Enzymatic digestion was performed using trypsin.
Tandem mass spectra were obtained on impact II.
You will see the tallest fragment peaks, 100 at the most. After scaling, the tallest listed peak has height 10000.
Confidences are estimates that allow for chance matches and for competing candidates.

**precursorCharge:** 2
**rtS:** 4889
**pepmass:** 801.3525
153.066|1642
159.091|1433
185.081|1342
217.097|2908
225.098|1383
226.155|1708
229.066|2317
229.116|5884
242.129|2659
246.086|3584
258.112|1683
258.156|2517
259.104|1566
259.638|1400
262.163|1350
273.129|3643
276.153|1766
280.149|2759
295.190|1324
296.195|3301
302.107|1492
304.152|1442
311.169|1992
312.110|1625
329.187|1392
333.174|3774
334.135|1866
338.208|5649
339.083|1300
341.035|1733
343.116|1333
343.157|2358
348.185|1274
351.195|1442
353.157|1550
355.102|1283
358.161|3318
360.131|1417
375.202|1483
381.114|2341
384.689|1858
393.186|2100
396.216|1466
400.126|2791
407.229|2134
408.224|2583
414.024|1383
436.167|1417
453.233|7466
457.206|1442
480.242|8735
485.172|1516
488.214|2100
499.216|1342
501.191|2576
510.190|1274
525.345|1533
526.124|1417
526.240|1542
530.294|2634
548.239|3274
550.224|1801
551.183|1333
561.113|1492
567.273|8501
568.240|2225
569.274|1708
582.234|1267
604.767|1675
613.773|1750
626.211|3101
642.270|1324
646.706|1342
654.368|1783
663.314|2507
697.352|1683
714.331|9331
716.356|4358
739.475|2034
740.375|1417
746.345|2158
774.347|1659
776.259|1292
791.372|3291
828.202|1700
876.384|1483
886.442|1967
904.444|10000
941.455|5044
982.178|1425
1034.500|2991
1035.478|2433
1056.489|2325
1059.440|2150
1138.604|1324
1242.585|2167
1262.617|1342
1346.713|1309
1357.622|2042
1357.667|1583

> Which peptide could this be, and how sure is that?
MNNWDNIFSFGEK
Confidence: very strong, 99%

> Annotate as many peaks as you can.
714.331: y6, 480.242: y4, 567.273: y5, 941.455: y8, 333.174: y3, 246.086: b2, 1056.489: y9, 229.066: b2-NH3, 276.153: y2, 159.091: imm(W), 360.131: b3

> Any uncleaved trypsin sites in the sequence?
None were missed.

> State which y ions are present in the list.
y2, y3, y4, y5, y6, y8 and y9.

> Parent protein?
Sterol 26-hydroxylase, mitochondrial (Cyp27a1, P17178), residues 274 to 286.

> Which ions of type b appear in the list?
b2 and b3.